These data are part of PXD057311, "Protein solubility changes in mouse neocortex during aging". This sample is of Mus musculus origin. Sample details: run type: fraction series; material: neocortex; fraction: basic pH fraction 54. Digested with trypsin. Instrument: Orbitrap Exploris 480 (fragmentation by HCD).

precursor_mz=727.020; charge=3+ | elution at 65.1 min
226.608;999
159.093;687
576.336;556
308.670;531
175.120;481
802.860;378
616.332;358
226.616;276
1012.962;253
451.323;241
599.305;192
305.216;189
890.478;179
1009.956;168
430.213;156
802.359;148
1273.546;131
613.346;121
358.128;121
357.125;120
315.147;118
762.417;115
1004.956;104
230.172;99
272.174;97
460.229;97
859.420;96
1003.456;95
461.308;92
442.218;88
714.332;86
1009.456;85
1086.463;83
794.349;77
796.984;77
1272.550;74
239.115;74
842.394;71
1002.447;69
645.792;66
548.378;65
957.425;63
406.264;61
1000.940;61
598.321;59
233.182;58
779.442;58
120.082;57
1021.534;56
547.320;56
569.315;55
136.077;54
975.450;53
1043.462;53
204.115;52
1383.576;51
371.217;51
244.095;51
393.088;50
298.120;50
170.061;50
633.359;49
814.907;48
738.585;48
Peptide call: [+304.2071]-GVDWQWEDQDGGNGRR (confidence 0.90)
Modifications: a TMTpro tag on the N-terminus
Monoisotopic mass: 2178.0163 Da
Share of listed intensity explained: 47%
Bond coverage: 7 of 15
From protein: E3 ubiquitin-protein ligase MIB1 (Mib1, Q80SY4)
Protein's organism: Mus musculus
Residues the ladder does not order: G1-V2, W6-D8, Q9-D10, G11-R15
Interpreted peaks: imm W (159.093), y_1 (175.120), internal DQ (244.095), cleaved tag (305.216), y_6 2+ (308.670), internal WQ (315.147), y_3-NH3 (371.217), y_8 2+ (430.213), b_2 (461.308), b_3 (576.336), y_6-NH3 (599.305), y_6 (616.332), y_7-NH3 (714.332), b_4 (762.417), y_13 2+ (802.359), y_8-NH3 (842.394), y_8 (859.420), b_5 (890.478), y_9-NH3 (957.425), y_10-NH3 (1086.463), y_11-NH3 (1272.550)